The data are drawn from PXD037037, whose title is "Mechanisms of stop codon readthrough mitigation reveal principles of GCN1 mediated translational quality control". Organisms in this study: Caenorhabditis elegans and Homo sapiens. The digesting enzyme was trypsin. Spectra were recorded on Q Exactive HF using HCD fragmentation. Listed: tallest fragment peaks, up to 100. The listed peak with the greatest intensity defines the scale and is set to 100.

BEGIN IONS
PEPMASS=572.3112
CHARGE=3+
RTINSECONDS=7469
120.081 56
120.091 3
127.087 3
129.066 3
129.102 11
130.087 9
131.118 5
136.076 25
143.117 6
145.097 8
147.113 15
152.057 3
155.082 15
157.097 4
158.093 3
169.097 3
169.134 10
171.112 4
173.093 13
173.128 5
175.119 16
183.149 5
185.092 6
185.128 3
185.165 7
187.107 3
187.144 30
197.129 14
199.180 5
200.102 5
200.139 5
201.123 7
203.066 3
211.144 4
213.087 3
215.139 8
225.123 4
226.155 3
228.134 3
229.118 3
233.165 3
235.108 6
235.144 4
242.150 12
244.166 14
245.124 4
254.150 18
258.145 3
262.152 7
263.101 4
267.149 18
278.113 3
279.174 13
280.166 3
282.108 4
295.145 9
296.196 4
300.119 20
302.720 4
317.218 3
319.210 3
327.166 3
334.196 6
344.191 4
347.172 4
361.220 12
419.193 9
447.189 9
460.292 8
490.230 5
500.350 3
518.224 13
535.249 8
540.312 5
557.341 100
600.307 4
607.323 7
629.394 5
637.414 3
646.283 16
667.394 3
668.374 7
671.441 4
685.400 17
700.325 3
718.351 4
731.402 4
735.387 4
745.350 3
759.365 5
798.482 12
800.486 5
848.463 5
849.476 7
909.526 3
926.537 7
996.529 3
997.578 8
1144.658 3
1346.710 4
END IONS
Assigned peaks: y(5) at 557.34, immonium F at 120.08, int. PSD at 300.12, b(3)-H2O at 254.15, y(6) at 685.40, y(1) at 175.12, int. PSDFAQ at 646.28, b(2)-H2O at 155.08, int. VP at 197.13, a(3) at 244.17, int. PSDFA at 518.22, b(2) at 173.09, y(5)^2 at 279.17, y(7) at 798.48, int. QL at 242.15, y(3) at 361.22, int. VP-CO at 169.13, int. PSDF at 447.19, y(4) at 460.29, y(9) at 997.58, a(2) at 145.10, y(2) at 262.15, y(8) at 926.54, y(6)-NH3 at 668.37, int. TV at 201.12, int. PS at 185.09, int. DF-CO at 235.11, y(6)-H2O^2 at 334.20, int. TV-CO at 173.13, y(5)-NH3 at 540.31, int. AQ at 200.10, y(3)-NH3 at 344.19, int. PVV at 296.20, b(7) at 718.35, int. PSD-H2O at 282.11, y(2)-NH3 at 245.12, int. FAQ at 347.17, int. DF at 263.10, int. PS-CO at 157.10, y(12) at 1346.71, y(1)-NH3 at 158.09, y(10) at 1144.66, b(7)-H2O at 700.33, int. SD at 203.07, int. VS-H2O at 169.10, y(8)-NH3 at 909.53, y(6)-H2O at 667.39, int. VS at 187.11
Top candidate: ATVPSDFAQLQPVVSR
Chance of being right: 99%
Modified residues: none | Cleavages seen: 12 of 15 | Source protein: Calponin-homology (CH) domain-containing protein (fln-1, U4PBJ9) | Position in protein: 1060-1075 | Residues whose order the peaks leave open: A1-T2, V3-P4, S5-D6